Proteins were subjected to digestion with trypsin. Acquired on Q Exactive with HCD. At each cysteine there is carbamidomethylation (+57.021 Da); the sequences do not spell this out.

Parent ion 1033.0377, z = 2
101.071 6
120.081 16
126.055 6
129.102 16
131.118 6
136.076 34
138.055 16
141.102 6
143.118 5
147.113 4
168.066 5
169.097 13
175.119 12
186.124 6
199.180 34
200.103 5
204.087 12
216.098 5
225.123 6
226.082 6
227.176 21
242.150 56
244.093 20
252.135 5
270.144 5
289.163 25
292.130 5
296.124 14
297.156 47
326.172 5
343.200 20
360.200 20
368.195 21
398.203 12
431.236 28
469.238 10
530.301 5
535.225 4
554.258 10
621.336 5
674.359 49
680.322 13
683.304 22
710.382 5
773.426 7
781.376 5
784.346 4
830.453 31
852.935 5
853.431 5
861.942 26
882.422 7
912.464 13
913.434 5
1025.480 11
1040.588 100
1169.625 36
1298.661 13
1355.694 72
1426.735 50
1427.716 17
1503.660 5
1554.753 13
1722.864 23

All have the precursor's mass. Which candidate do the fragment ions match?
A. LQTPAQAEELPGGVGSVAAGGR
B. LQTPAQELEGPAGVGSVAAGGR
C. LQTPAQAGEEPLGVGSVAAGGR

Pick C, LQTPAQAGEEPLGVGSVAAGGR. Matched b and y ion counts: 16 for A, 14 for B and 20 for C.

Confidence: confident, 99%
Assignments: immonium Q = 101.07, int PA-CO = 141.10, int PA = 169.10, y1 = 175.12, int AQ = 200.10, b2-NH3 = 225.12, b2 = 242.15, int TPA-H2O = 252.14, int TPA = 270.14, y3 = 289.16, int PAQ = 297.16, b3-NH3 = 326.17, b3 = 343.20, y4 = 360.20, int PAQA = 368.20, int QTPA = 398.20, y5 = 431.24, y6 = 530.30, int PAQAGE = 554.26, b6-H2O = 621.34, y8 = 674.36, b7 = 710.38, y9 = 773.43, y10 = 830.45, y19-H2O²⁺ = 852.94, y19-NH3²⁺ = 853.43, y19²⁺ = 861.94, y20²⁺ = 912.46, b10 = 1025.48, y12 = 1040.59, y13 = 1169.63, y14 = 1298.66, y15 = 1355.69, y16 = 1426.74, y19 = 1722.86